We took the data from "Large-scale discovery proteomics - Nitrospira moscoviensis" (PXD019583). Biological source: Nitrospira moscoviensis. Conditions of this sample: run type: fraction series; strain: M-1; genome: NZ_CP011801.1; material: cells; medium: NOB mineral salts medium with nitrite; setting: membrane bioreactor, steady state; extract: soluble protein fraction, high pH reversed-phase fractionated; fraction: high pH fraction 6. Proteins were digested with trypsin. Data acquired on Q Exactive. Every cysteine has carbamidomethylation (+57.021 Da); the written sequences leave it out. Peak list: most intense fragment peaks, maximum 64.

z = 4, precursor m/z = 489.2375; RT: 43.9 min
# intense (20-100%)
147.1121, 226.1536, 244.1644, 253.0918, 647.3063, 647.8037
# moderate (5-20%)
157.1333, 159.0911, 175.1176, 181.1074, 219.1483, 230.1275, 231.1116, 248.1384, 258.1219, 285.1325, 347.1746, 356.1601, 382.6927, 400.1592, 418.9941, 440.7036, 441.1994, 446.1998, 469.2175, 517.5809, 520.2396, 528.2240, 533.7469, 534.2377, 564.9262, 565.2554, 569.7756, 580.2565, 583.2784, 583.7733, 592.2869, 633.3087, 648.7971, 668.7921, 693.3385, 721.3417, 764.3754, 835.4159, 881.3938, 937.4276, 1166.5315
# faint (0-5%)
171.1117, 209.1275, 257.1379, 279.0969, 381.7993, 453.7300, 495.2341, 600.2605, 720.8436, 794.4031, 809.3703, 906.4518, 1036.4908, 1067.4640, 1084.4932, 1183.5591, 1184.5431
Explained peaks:
ion	m/z
y1	147.1121
y2	244.1644
b8	1084.4932
b9	1183.5591
b9²⁺	592.2869
y2-H2O	226.1536
b2-H2O	258.1219
b4-NH3	495.2341
b7-NH3	881.3938
b7-H2O²⁺	440.7036
b7-NH3²⁺	441.1994
b8-NH3	1067.4640
b8-H2O²⁺	533.7469
b8-NH3²⁺	534.2377
b9-NH3	1166.5315
b9-H2O²⁺	583.2784
b9-NH3²⁺	583.7733
b10-H2O²⁺	647.3063
b10-NH3²⁺	647.8037
b11-H2O²⁺	720.8436
a2	248.1384
internal HD	253.0918
internal FH-CO	257.1379
internal FH	285.1325
internal FHD	400.1592
Imm-W	159.0911
b11-H2O²⁺+i	721.3417
Possible peptides:
1. QFVHDRDWVQFHDPK [high, 90%]
Mods: none
Chemical formula: C90H124N26O24
Theoretical neutral mass: 1952.9282 Da
Explained intensity: 62%
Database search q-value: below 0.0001
Protein match: MazG nucleotide pyrophosphohydrolase (NITMOv2_3338, A0A0K2GFK4)
Taxon: Nitrospira moscoviensis
Residues whose order the peaks leave open: Q1-W8, Q10-D13